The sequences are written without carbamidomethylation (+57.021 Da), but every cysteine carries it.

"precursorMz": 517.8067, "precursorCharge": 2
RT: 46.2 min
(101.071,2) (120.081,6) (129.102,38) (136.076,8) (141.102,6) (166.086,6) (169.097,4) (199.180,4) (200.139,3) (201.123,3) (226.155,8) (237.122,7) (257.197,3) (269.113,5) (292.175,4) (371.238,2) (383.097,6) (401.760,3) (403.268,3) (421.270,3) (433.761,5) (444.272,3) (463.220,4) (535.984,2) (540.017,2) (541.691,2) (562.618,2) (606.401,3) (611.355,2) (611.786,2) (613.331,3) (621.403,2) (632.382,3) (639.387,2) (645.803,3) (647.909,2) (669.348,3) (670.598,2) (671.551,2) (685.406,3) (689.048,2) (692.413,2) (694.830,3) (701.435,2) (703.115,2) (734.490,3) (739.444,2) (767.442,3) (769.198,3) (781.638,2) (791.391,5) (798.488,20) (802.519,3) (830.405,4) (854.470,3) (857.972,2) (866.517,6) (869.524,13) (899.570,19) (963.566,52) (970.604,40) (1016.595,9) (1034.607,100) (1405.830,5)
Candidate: APM(ox)IKKIAF - 99%
Modifications: oxidation on M3 | Precursor mass error: -0.6 ppm | Cleavages seen: 6 of 8 | Source protein: Telomere-associated protein RIF1 (RIF1, Q5UIP0) | Organism: Homo sapiens | Observed mass: 1033.599 Da
Peak identities:
1034.607 → prec+
963.566 → y8+
798.488 → b7+
899.570 → y8-CH4SO+
869.524 → b8+
237.122 → y2+
120.081 → imm(F)
866.517 → y7+
141.102 → a2+
166.086 → y1+
433.761 → y7++
169.097 → b2+
802.519 → y7-CH4SO+
685.406 → b6+
401.760 → y7-CH4SO++
606.401 → y5+
734.490 → b7-CH4SO+
621.403 → b6-CH4SO+

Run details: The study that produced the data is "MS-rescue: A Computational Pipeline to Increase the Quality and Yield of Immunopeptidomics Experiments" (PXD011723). Derived from Homo sapiens. The sample: strain: Jurkat; material: cells; health: T-cell acute lymphoblastic leukemia; treatment: lysis with Triton X-100; dose: 0.113% (w/v); detergent concentration: high relative to critical micelle concentration; extract: HLA class I immunoprecipitation (W6/32); fraction: pooled odd fractions. Digestion enzyme: none used. Instrument: Orbitrap Fusion Lumos.